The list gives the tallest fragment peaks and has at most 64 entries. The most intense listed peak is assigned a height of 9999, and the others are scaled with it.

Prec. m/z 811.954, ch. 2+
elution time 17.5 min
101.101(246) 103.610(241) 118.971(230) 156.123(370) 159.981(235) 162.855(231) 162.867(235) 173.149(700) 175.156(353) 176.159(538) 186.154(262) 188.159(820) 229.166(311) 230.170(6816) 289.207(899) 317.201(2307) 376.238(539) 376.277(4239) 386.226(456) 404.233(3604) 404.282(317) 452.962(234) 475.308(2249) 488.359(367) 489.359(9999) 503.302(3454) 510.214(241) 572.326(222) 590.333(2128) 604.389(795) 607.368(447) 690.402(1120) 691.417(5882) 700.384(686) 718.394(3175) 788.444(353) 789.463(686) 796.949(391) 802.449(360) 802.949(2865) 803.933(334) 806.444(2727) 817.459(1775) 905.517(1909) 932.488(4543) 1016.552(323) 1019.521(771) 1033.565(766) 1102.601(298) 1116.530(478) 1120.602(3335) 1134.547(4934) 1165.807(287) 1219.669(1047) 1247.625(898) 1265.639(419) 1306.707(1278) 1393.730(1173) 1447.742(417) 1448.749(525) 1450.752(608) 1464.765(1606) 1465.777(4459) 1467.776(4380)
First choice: (tmt)-SSVSQVDSDLK(tmt) [99%]
Modifications: a TMT 6/10/11-plex tag on the N-terminus and a TMT 6/10/11-plex tag on K11
Formula: C63[13C]8H121N15[15N]2O25
Explained intensity: 78%
Bonds covered: 10 of 10
Species: Gallus gallus
Measured neutral mass: 1621.893 Da
Residues the ladder does not order: none
Fragment ions: {"376.277": "y1", "489.359": "y2", "604.389": "y3", "691.417": "y4", "806.444": "y5", "905.517": "y6", "1033.565": "y7", "1120.602": "y8", "1219.669": "y9", "1306.707": "y10", "317.201": "b1", "404.233": "b2", "503.302": "b3", "590.333": "b4", "718.394": "b5", "817.459": "b6", "932.488": "b7", "1019.521": "b8", "1134.547": "b9", "1247.625": "b10", "1016.552": "y7-NH3", "1102.601": "y8-H2O", "386.226": "b2-H2O", "572.326": "b4-H2O", "700.384": "b5-H2O", "1116.530": "b9-H2O", "289.207": "a1", "376.238": "a2", "475.308": "a3", "690.402": "a5", "789.463": "a6", "802.949": "prec-H2O 2+", "230.170": "cleaved tag"}

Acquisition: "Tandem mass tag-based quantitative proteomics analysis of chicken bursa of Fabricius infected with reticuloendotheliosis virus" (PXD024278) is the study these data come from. Sample origin: Gallus gallus. Digestion enzyme: trypsin. The instrument in this experiment was Q Exactive Plus; ions were fragmented by HCD.